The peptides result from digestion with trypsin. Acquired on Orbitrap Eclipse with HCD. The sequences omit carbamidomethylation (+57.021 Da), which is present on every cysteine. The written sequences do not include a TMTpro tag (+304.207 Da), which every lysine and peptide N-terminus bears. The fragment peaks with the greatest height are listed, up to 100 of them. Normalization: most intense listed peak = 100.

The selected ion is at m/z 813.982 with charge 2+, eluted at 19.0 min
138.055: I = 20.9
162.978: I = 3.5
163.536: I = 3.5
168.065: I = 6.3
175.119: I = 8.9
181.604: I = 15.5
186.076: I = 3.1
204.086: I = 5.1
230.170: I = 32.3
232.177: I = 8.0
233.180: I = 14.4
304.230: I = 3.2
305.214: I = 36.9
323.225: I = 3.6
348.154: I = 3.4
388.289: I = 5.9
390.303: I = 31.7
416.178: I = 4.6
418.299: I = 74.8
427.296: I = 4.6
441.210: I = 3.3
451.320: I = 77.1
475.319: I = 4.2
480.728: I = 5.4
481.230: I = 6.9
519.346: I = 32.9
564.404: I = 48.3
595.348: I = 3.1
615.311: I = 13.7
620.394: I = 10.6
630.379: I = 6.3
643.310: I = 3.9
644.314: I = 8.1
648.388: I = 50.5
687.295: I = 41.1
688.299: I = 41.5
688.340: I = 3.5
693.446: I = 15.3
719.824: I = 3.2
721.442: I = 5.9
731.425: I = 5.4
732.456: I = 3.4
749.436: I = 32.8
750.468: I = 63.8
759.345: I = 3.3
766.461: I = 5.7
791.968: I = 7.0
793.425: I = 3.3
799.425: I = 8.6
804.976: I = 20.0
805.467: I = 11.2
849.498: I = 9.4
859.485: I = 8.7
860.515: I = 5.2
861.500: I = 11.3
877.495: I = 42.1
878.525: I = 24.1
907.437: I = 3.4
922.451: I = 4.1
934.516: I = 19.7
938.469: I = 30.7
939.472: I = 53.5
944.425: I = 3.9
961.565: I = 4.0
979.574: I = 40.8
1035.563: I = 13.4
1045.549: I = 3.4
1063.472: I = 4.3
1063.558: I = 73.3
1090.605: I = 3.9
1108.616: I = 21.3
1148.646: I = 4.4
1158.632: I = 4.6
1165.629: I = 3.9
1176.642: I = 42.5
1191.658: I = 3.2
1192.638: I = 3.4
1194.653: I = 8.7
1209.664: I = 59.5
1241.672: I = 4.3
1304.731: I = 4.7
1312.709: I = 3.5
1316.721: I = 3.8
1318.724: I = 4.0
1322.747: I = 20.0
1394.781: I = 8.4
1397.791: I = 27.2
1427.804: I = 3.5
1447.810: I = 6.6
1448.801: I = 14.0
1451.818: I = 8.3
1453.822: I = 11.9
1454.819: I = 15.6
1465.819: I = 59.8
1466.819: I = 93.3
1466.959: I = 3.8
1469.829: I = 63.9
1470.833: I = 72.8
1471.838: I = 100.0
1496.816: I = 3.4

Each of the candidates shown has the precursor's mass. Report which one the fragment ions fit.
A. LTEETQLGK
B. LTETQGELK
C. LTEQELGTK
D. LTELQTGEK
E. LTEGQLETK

B
Count of matched b and y ions: 8 for A, 16 for B, 8 for C, 8 for D and 8 for E.

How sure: 99%
Assigned peaks: 451.320 is y1, 564.404 is y2, 693.446 is y3, 750.468 is y4, 878.525 is y5, 979.574 is y6, 1108.616 is y7, 1209.664 is y8, 418.299 is b1, 519.346 is b2, 648.388 is b3, 749.436 is b4, 877.495 is b5, 934.516 is b6, 1063.558 is b7, 1176.642 is b8, 732.456 is y4-18, 860.515 is y5-18, 861.500 is y5-17, 961.565 is y6-18, 1090.605 is y7-18, 1191.658 is y8-18, 1192.638 is y8-17, 630.379 is b3-18, 731.425 is b4-18, 859.485 is b5-18, 1045.549 is b7-18, 1158.632 is b8-18, 390.303 is a1, 620.394 is a3, 721.442 is a4, 849.498 is a5, 1035.563 is a7, 1148.646 is a8, 804.976 is p-18^2+, 805.467 is p-17^2+, 416.178 is int(ETQG), 305.214 is intact tag